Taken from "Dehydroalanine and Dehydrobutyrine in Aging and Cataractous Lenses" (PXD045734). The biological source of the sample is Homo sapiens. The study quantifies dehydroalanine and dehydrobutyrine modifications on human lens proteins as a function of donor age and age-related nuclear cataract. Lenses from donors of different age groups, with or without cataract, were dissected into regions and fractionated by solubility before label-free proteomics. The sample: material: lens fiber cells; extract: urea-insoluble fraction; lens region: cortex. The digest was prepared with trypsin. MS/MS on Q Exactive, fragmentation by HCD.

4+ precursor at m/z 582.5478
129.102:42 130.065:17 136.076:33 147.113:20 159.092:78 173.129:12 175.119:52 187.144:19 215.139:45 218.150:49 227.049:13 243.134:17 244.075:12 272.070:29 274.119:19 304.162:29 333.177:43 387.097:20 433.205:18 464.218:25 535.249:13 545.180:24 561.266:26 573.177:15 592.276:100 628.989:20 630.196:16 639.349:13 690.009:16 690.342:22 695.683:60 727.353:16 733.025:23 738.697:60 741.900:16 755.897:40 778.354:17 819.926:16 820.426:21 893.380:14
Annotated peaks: 695.683 y17+++ | 738.697 y18+++ | 175.119 y1+ | 215.139 a2+ | 755.897 b13++ | 304.162 y2+ | 561.266 y4+ | 820.426 b14++ M+1 | 628.989 y15+++ | 433.205 y3+ | 243.134 b2+ | 819.926 b14++
Likeliest peptide: LEAELREIRAEAEQQQQ[Deamidated]ER, 0.75
Observed mass: 2326.162 Da